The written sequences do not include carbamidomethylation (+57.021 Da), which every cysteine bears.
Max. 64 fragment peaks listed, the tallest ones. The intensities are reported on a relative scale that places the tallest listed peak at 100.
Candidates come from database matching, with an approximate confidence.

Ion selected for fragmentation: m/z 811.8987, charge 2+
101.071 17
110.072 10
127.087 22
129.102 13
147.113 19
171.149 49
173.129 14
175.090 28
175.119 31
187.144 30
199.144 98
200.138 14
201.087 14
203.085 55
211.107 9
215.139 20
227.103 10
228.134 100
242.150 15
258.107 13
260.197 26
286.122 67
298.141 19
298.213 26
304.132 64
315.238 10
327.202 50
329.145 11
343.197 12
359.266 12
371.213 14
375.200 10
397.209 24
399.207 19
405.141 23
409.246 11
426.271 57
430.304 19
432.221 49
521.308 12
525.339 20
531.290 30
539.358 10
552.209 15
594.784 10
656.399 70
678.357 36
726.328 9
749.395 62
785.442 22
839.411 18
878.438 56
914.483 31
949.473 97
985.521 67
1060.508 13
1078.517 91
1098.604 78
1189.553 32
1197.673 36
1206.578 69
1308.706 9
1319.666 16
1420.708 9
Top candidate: AMTLQEAEAFVGAER [99%]
Modified residues: none
Error: +3.6 ppm
Matched intensity: 53%
Cleavages seen: 12 of 14
Protein: Plexin-B2 (PLXNB2, O15031)
Organism: Homo sapiens
Neutral mass: 1621.783 Da
Peak labels:
mz,ion
101.07,immonium Q
175.09,a2
175.12,y1
187.14,int TL-CO
201.09,int EA
203.09,b2
215.14,int TL
228.13,int VGA
242.15,int LQ
258.11,int QE
286.12,b3-H2O
304.13,b3
329.15,int QEA
343.20,int TLQ
375.20,y3
399.21,b4-H2O
432.22,y4
531.29,y5
594.78,y11-H2O^2+
678.36,y6
749.40,y7
878.44,y8
949.47,y9
1060.51,y10-H2O
1078.52,y10
1189.55,y11-NH3
1206.58,y11
1319.67,y12
1420.71,y13

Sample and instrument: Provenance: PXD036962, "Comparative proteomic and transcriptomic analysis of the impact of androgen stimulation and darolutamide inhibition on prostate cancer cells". The sample was taken from Homo sapiens. The enzyme used for digestion was trypsin. Spectra were acquired by HCD fragmentation; the instrument was Q Exactive Plus.